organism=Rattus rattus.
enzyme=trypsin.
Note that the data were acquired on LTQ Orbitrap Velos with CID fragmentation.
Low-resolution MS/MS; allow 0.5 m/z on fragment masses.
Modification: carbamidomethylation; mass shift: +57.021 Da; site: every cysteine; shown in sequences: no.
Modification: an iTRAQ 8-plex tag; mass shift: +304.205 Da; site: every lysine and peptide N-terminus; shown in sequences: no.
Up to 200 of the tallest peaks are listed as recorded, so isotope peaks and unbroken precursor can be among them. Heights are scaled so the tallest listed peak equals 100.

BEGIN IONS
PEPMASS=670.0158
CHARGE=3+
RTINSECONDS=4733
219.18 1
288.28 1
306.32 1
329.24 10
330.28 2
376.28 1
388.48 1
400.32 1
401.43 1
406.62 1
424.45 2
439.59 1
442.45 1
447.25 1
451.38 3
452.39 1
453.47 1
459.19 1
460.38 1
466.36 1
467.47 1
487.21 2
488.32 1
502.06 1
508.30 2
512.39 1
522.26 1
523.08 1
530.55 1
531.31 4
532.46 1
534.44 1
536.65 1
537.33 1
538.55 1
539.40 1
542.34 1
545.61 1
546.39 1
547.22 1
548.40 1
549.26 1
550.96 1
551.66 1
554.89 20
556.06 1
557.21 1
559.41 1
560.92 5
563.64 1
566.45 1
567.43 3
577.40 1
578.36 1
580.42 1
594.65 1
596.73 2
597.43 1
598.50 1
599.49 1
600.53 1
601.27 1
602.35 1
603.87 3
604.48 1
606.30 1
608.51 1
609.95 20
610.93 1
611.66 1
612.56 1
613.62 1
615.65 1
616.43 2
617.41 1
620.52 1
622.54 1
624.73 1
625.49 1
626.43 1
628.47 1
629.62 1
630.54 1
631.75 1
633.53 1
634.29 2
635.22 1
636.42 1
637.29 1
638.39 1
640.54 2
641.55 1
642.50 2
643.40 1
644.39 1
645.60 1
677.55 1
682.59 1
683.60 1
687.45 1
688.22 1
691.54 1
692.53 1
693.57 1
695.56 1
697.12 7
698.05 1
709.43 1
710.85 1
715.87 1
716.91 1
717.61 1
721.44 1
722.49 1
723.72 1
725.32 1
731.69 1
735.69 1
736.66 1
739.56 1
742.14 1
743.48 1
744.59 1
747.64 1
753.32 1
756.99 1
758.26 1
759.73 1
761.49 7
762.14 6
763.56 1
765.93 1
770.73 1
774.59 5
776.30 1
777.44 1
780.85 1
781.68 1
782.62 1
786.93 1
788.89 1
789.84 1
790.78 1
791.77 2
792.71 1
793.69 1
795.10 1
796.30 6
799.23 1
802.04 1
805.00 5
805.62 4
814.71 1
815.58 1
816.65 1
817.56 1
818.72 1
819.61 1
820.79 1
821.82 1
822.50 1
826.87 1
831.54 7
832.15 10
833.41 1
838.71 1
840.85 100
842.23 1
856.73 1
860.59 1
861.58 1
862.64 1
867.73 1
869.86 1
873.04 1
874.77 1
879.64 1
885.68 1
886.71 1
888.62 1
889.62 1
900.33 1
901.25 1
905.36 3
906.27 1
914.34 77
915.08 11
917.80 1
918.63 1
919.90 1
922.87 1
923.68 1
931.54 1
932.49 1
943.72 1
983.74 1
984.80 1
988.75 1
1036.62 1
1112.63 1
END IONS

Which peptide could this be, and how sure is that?
1. ASLDRPFTSLESAFY 99%

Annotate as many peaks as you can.
- y2, 329.24
- b5^2, 424.45
- b9^2, 640.54
- b10^2, 697.12
- b11^2, 761.49
- b12^2, 805.00
- b13^2, 840.85
- b14^2, 914.34
- b13-H2O^2, 831.54

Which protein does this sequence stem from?
Dolichyl-diphosphooligosaccharide--protein glycosyltransferase subunit 2 (Rpn2, P25235, Rattus norvegicus), residues 39 to 53.

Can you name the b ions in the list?
b5, b9, b10, b11, b12, b13 and b14.